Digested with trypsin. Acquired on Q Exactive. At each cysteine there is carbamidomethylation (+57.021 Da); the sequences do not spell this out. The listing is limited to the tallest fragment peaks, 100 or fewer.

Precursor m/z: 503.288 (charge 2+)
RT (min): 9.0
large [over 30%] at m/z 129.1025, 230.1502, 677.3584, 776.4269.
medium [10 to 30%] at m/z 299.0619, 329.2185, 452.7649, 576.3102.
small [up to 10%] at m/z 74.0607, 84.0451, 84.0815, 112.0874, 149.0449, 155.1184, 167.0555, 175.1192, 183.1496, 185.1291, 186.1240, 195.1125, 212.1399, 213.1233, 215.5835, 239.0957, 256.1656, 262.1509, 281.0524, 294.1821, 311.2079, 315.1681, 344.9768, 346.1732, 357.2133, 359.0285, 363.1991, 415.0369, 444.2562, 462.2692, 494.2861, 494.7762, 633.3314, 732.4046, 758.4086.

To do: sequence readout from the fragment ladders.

The precursor has m/z 503.288 and charge 2+, which gives a neutral mass of 1004.561 Da.

y series, C-terminal end first, starting from the mass of water plus a proton (19.018):
y1 175.1192: +156.1014 = R
y2 262.1509: +87.0317 = S
y3 363.1991: +101.0482 = T
y4 462.2692: +99.0701 = V
y5 576.3102: +114.0410 = N
y6 677.3584: +101.0482 = T
y7 776.4269: +99.0685 = V
How far from the last y ion to MH+? 229.14 = tentatively K + T, order unknown

Starting from a proton (1.007), the b series reads from the N-terminus:
b2 230.1502: +229.1429 = tentatively K + T, order unknown
b3 329.2185: +99.0683 = V

Result: <gap 229.1429>VTNVTSR, incomplete where a mass is shown.

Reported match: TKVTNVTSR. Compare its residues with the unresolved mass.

229.1429 Da is TK, whose residues add up to 229.143.
The peptide's calculated mass is 1004.561 Da.

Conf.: 0.99
Fragment matches: 175.1192 y1; 262.1509 y2; 363.1991 y3; 462.2692 y4; 576.3102 y5; 677.3584 y6; 776.4269 y7; 452.7649 y8(2+); 230.1502 b2; 329.2185 b3; 346.1732 y3-17; 444.2562 y4-18; 212.1399 b2-18; 213.1233 b2-17; 311.2079 b3-18; 74.0607 a1; 494.2861 precursor-18(2+); 494.7762 precursor-17(2+); 315.1681 int. VTN; 84.0815 imm K-17; 112.0874 imm R-17